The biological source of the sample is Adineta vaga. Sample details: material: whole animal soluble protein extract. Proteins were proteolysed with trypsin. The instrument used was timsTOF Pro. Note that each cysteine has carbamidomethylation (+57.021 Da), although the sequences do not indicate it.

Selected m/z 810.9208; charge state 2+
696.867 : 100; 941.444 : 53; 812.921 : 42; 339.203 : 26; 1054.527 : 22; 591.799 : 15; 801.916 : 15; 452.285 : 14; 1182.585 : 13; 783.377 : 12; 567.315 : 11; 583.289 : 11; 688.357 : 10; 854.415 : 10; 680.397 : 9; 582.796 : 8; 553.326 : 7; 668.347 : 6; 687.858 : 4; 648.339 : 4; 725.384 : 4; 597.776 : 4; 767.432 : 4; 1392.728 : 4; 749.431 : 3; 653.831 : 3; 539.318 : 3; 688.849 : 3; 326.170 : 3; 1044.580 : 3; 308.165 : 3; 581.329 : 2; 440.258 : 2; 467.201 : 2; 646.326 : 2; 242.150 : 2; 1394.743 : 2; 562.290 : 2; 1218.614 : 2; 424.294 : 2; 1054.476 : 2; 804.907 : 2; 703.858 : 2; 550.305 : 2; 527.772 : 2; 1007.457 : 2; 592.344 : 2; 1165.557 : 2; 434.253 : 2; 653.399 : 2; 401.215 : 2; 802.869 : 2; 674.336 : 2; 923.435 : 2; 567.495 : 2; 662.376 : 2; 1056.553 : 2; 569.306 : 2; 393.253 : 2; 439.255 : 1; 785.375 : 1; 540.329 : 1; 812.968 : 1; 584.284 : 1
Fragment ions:
242.150 → int. IQ
308.165 → b3-H2O
326.170 → b3
339.203 → int. PIQ
439.255 → b4
452.285 → int. PIQI
527.772 → y9^2
539.318 → a5
553.326 → y4
567.315 → b5
582.796 → y10-H2O^2
583.289 → y10-NH3^2
591.799 → y10^2
648.339 → y11^2
668.347 → y5
680.397 → b6
687.858 → y12-H2O^2
688.357 → y12-NH3^2
696.867 → y12^2
749.431 → b7-H2O
767.432 → b7
783.377 → y6
801.916 → precursor-H2O^2
854.415 → y7
923.435 → y8-H2O
941.444 → y8
1054.527 → y9
1165.557 → y10-NH3
1182.585 → y10
1392.728 → y12
Assignment: EVPIQISADDQHLR
Estimated confidence: high, 99%
Chemical formula: C69H113N21O24; Calculated mass: 1619.8267 Da; Error: +0.2 ppm; Backbone bonds with an ion: 9 of 13; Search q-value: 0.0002; Observed mass: 1619.827 Da; Order not fixed by the main ion series: E1-V2, Q11-R14